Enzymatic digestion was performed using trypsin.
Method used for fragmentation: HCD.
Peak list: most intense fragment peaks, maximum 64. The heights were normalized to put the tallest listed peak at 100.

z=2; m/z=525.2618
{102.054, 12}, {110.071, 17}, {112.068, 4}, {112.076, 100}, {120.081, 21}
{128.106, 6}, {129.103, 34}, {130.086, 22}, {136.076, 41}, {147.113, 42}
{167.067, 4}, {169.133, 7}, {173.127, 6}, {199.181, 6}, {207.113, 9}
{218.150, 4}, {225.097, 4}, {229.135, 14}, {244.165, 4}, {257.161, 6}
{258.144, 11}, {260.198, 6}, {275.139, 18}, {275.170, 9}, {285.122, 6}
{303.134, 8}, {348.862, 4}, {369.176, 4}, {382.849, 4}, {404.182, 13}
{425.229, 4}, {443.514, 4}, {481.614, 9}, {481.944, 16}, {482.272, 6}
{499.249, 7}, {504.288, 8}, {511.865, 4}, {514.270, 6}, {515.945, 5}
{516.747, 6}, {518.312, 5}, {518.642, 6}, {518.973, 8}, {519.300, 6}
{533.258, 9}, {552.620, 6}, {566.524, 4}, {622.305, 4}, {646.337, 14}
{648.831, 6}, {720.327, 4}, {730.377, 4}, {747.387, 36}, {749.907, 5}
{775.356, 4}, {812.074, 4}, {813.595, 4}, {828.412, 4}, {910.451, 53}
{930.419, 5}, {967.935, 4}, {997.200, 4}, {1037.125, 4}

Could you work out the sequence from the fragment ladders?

Given a precursor m/z of 525.2618 and a charge of 2+, the neutral mass equals 1048.509 Da.

y ions: C-terminus first, starting mass water plus a proton (19.018):
y1 147.113: +128.095 = K
y2 275.170: +128.057 = Q
y4 533.258: +258.088 = maybe E + E
y5 646.337: +113.079 = L/I
y6 747.387: +101.050 = T
y7 910.451: +163.064 = Y
From the last y ion to the whole peptide (MH+): 139.07 = P with the terminal +42.01

b series, read from the N-terminus, starting from a proton (1.007):
b ion 303.134: +302.127 = a gap (residues unknown)
b ion 404.182: +101.048 = T
b ion 775.356: +371.174 = a gap (residues unknown)
Step from the last b ion to MH+ less water: 256.15 = tentatively K + Q, order unknown

These singly charged ions give only part of the sequence: [+42.0106]-PYTL[258.088]QK. L stands for leucine or isoleucine, which have the same mass.

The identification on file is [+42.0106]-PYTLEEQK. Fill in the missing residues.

- EE: calculated 258.085, observed 258.088
Whole peptide: calculated 1048.508 Da, measured 1048.509.

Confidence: almost certain
What each peak is:
102.054 Imm-E
112.076 a1+
129.103 y1-H2O+
130.086 y1-NH3+
136.076 Imm-Y
147.113 y1+
257.161 y2-H2O+
258.144 y2-NH3+
275.139 a2+
275.170 y2+
285.122 b2-H2O+
303.134 b2+
404.182 b3+
499.249 b4-H2O+
516.747 parent-NH3++
533.258 y4+
646.337 y5+
747.387 y6+
775.356 b6+
910.451 y7+